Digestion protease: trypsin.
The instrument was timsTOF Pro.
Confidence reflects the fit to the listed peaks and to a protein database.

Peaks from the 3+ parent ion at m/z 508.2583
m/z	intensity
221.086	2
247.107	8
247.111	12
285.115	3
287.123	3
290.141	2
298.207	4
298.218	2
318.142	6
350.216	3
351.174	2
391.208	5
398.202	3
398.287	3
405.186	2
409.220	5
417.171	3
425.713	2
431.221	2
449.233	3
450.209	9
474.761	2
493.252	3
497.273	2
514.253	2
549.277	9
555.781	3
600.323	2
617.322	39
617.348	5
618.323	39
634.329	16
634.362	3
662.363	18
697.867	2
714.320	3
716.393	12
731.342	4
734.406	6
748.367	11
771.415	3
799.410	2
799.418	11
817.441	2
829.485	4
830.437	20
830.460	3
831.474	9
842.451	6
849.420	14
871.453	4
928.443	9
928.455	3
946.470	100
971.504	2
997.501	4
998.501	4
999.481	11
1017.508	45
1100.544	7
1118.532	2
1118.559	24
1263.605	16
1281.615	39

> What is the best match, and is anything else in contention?
GAIYTAPTNHVLHE (0.99)

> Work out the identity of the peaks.
285.115: y2 | 398.202: y3 | 497.273: y4 | 634.329: y5 | 748.367: y6 | 849.420: y7 | 946.470: y8 | 1017.508: y9 | 1118.559: y10 | 1281.615: y11 | 731.342: y6-NH3 | 928.455: y8-H2O | 1100.544: y10-H2O | 1263.605: y11-H2O | 350.216: internal HVL | 351.174: internal NHV | 450.209: internal PTNH | 549.277: internal PTNHV | 662.363: internal PTNHVL

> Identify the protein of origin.
NADH-quinone oxidoreductase chain L (nuoL, A0A0H3C8S0), residues 539 to 552.

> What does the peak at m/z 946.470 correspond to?
Peak m/z 946.470 -> y8: the last 8 residues (PTNHVLHE), charge 1+.

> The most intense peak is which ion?
m/z 946.470 is labelled y8, which refers to the last 8 residues (PTNHVLHE), charge 1+.

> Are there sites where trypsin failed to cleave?
None were missed.